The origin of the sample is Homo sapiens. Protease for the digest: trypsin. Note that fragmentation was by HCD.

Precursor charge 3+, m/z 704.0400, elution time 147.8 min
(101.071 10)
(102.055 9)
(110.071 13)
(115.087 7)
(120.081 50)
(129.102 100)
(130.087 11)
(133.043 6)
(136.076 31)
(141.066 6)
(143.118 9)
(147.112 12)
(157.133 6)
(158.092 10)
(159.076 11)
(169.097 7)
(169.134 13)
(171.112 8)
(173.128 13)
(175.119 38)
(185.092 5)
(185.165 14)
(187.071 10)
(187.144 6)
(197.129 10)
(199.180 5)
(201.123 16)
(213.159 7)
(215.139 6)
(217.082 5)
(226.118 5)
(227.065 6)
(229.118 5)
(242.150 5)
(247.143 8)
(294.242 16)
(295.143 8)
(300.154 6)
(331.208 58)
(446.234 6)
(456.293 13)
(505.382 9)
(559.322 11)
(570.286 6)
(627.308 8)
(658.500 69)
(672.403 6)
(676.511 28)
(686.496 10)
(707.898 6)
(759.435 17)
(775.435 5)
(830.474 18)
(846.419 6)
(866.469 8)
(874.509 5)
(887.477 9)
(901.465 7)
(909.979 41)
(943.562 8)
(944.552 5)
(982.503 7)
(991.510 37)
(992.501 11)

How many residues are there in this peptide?
Its length is 19 residues.

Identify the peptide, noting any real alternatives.
KYSSTERDSLLASLLDGVR (confident)

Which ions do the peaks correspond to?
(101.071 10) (unknown)
(102.055 9) (E immonium)
(110.071 13) (unknown)
(115.087 7) (unknown)
(120.081 50) (unknown)
(129.102 100) (unknown)
(130.087 11) (unknown)
(133.043 6) (unknown)
(136.076 31) (Y immonium)
(141.066 6) (unknown)
(143.118 9) (unknown)
(147.112 12) (unknown)
(157.133 6) (unknown)
(158.092 10) (y1-17)
(159.076 11) (unknown)
(169.097 7) (unknown)
(169.134 13) (unknown)
(171.112 8) (unknown)
(173.128 13) (unknown)
(175.119 38) (y1)
(185.092 5) (unknown)
(185.165 14) (unknown)
(187.071 10) (unknown)
(187.144 6) (unknown)
(197.129 10) (unknown)
(199.180 5) (unknown)
(201.123 16) (unknown)
(213.159 7) (unknown)
(215.139 6) (unknown)
(217.082 5) (unknown)
(226.118 5) (unknown)
(227.065 6) (unknown)
(229.118 5) (unknown)
(242.150 5) (unknown)
(247.143 8) (unknown)
(294.242 16) (unknown)
(295.143 8) (unknown)
(300.154 6) (unknown)
(331.208 58) (y3)
(446.234 6) (y4)
(456.293 13) (unknown)
(505.382 9) (unknown)
(559.322 11) (y5)
(570.286 6) (unknown)
(627.308 8) (unknown)
(658.500 69) (unknown)
(672.403 6) (y6)
(676.511 28) (unknown)
(686.496 10) (unknown)
(707.898 6) (y13^2+)
(759.435 17) (y7)
(775.435 5) (unknown)
(830.474 18) (y8)
(846.419 6) (unknown)
(866.469 8) (y16^2+)
(874.509 5) (unknown)
(887.477 9) (unknown)
(901.465 7) (y17-17^2+)
(909.979 41) (y17^2+)
(943.562 8) (y9)
(944.552 5) (unknown)
(982.503 7) (y18-18^2+)
(991.510 37) (y18^2+)
(992.501 11) (unknown)